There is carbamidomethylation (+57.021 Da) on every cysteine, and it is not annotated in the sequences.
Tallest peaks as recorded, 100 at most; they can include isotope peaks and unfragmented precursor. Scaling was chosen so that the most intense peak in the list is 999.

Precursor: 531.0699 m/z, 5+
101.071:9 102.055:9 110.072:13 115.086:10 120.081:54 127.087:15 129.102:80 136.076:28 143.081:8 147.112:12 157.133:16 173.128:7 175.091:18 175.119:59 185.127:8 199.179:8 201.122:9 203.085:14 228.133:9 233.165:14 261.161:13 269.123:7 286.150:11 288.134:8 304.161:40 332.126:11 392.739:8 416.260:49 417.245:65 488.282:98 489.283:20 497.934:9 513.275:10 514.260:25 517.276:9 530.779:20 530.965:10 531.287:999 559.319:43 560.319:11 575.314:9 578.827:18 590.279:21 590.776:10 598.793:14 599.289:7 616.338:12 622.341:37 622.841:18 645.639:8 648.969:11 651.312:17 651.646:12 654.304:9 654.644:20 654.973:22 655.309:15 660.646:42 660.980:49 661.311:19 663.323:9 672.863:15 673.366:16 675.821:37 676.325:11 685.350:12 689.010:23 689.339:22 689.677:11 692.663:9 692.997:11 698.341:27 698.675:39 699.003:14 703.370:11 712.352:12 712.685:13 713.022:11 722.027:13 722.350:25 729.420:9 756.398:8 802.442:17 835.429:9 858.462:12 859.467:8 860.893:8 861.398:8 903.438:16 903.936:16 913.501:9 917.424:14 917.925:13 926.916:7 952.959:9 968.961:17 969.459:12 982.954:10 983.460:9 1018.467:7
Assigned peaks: 101.071 imm. Q, 102.055 imm. E, 115.086 AA-CO internal, 120.081 imm. F, 143.081 AA internal, 157.133 LA-CO internal, 173.128 SI-CO internal, 175.119 y(1), 185.127 LA internal, 201.122 SI internal, 233.165 IF-CO internal, 261.161 IF internal, 286.150 y(2)-H2O, 304.161 y(2), 417.245 y(3), 488.282 y(4), 489.283 a(5), 517.276 b(5), 559.319 y(5), 560.319 y(5) M+1, 578.827 y(11)++, 590.279 b(10)++, 590.776 b(10)++ M+1, 622.341 y(12)++, 622.841 y(12)++ M+1, 654.304 b(11)++, 660.646 b(18)+++, 660.980 b(18)+++ M+1, 661.311 b(18)+++ M+2, 663.323 y(18)+++, 672.863 y(13)++, 673.366 y(13)++ M+1, 698.341 b(19)+++, 698.675 b(19)+++ M+1, 699.003 b(19)+++ M+2, 712.352 y(19)+++, 712.685 y(19)+++ M+1, 713.022 y(19)+++ M+2, 722.027 b(20)+++, 860.893 b(15)-H2O++, 861.398 b(15)-H2O++ M+1, 913.501 y(9)
Sequence: KMGSIFDREDQTSSRPGSLAALER (confidence 0.99)
Modified residues: none
Monoisotopic mass: 2650.3133 Da
Protein match: Smoothelin (Smtn, Q921U8)
Residues: 723-746
Residues whose order the peaks leave open: K1-I5, D7-D10, S14-R15, P16-S18

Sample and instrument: Material from Mus musculus was analysed. Sample conditions: genotype: wild type; material: bladder; extract: integral membrane fraction (carbonate-extracted); time: adult. For digestion, trypsin was used.